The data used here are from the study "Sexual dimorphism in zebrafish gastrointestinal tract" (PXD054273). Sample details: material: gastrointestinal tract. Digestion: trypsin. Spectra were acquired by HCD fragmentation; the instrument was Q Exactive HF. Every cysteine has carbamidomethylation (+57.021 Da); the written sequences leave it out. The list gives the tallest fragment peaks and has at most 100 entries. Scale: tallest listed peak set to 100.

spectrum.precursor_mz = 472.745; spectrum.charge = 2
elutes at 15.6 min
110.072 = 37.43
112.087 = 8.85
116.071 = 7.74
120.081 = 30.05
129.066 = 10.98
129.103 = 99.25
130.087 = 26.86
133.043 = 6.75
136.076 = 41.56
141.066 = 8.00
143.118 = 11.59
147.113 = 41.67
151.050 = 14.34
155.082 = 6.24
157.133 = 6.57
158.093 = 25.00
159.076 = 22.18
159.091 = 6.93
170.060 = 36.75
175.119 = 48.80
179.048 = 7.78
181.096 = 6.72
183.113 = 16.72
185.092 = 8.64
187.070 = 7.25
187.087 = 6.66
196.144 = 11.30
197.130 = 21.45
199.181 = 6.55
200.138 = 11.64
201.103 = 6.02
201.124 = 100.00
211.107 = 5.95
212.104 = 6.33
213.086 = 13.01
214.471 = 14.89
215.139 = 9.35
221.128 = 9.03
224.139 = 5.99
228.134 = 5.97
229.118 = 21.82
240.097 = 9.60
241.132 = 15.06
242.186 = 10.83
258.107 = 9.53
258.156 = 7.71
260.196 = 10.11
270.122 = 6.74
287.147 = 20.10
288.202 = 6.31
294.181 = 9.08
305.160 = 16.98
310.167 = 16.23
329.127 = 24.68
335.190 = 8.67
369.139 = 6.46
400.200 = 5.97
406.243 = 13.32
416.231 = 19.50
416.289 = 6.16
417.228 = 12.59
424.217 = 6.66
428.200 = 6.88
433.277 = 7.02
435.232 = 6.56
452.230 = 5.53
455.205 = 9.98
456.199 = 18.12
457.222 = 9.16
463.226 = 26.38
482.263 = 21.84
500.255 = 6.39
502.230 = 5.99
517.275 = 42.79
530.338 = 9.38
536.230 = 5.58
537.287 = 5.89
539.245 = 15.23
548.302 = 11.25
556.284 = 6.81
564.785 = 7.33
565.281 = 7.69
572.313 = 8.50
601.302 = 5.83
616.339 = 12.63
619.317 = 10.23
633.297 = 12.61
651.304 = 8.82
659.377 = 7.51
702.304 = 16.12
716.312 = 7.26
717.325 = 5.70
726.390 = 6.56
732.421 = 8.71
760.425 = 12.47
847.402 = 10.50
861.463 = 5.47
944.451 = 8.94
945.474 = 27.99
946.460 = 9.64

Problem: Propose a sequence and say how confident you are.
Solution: [Gln->pyro-Glu]-QTIHSTFK - 99%

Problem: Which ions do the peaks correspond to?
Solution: 110.072 -> imm. H, 120.081 -> imm. F, 129.103 -> y1-H2O, 130.087 -> y1-NH3, 147.113 -> y1, 185.092 -> a2, 213.086 -> b2, 294.181 -> y2, 310.167 -> y5++, 417.228 -> y7++, 435.232 -> a4, 463.226 -> b4, 482.263 -> y4, 601.302 -> y5-H2O, 619.317 -> y5, 633.297 -> b6-H2O, 651.304 -> b6

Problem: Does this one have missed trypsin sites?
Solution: No.

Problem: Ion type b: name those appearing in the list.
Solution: b2, b4 and b6.